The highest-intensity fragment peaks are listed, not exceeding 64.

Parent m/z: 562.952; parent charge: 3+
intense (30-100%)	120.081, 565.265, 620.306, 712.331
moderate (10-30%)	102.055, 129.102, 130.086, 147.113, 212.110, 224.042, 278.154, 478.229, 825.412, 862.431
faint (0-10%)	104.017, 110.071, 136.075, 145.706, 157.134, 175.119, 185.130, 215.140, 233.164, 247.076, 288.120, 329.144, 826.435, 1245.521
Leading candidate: KYQEALELFSEAMK
Est. probability: 0.99
Formula: C76H119N17O24S
Calculated mass: 1685.8335 Da
Matched intensity: 80%
Bond coverage: 7 of 13
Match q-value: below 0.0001
Protein match: TPR repeat-containing protein YsoA (ysoA, P94569)
Residues: 32-45
Taxon: Bacillus subtilis
Precursor neutral mass: 1685.834 Da
Order not fixed by the main ion series: K1-A5, L6-E7, E11-A12
Identified fragments:
y1 +K 147.113
y2 +M 278.154
y4 +EA 478.229
y5 +S 565.265
y6 +F 712.331
y7 +L 825.412
b5 620.306
b7 +LE 862.431
y1-H2O 129.102
y1-NH3 130.086
AL-CO internal 157.134
AL internal 185.130
SEA internal 288.120
QEA internal 329.144
immonium E 102.055
immonium F 120.081
immonium Y 136.075

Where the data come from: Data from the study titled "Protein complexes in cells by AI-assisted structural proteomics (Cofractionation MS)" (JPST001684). Organism of origin: Bacillus subtilis subsp. subtilis str. 168. Recorded for this sample: strain: 168. The protein sample was treated with trypsin for digestion. Note that the instrument was Q Exactive.